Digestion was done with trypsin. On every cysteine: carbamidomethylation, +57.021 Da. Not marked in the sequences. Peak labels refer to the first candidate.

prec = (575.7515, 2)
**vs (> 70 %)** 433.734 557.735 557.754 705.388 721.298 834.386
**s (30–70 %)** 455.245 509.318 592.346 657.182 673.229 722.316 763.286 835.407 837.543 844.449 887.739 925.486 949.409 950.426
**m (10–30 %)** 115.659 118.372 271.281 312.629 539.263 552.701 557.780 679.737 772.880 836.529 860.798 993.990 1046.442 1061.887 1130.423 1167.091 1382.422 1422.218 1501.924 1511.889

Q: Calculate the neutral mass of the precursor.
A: It comes to 1149.488 Da, via (m/z − 1.00728) × 2.

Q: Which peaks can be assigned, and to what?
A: 721.298 y5 | 834.386 y6 | 949.409 y7 | 673.229 b5

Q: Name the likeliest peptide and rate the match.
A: NSDLY(ph)SIMK (confidence 90%)

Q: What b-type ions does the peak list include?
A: b5.

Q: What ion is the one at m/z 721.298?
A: At m/z 721.298: y5, corresponding to the last 5 residues (YSIMK), charge 1+.